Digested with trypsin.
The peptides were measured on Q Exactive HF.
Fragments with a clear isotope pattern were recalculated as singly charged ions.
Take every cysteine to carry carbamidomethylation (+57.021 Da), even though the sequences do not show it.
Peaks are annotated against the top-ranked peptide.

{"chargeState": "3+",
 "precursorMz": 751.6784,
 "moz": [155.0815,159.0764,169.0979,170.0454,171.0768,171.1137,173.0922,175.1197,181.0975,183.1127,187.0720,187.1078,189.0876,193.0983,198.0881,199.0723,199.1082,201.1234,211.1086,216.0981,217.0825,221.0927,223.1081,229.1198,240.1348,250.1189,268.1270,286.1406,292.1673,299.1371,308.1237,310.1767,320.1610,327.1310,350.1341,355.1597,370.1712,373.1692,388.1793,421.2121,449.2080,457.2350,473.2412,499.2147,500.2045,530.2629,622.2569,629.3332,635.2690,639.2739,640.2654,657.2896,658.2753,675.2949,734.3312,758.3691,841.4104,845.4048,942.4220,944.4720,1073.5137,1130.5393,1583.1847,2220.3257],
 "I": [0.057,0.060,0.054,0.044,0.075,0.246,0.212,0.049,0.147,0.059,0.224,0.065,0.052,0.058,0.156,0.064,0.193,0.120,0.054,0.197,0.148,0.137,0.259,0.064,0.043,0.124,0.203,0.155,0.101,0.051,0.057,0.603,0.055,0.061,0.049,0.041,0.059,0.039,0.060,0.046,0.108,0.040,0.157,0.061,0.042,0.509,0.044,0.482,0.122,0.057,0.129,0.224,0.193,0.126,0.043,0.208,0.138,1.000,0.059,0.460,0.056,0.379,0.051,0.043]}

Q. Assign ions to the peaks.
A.
310.18  y2
473.24  y3
530.26  y4
629.33  y5
758.37  y6
845.40  y7
944.47  y8
1073.51  y9
1130.54  y10
173.09  b2
388.18  b4
675.29  b7
292.17  y2-H2O
155.08  b2-H2O
370.17  b4-H2O
499.21  b5-H2O
500.20  b5-NH3
657.29  b7-H2O
658.28  b7-NH3
942.42  b10-H2O
159.08  int GT
169.10  int VS-H2O
171.08  int TS-H2O
171.11  int TP-CO
181.10  int TP-H2O
187.07  int EG
187.11  int VS
189.09  int TS
193.10  int YG-CO
198.09  int TN-H2O
199.07  int SE-H2O
199.11  int TP
201.12  int EV-CO
211.11  int EV-H2O
216.10  int TN
217.08  int SE
221.09  int YG
229.12  int EV
268.13  int PTS-H2O
286.14  int PTS
308.12  int SYG
320.16  int VGY
350.13  int YGE
373.17  int GEVS
635.27  int PTSYGE

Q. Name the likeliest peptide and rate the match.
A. ATNTEGTPTSYGEVSEVGYYK, 0.99

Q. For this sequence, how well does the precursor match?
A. Calculated m/z: 751.6780; error: +0.6 ppm.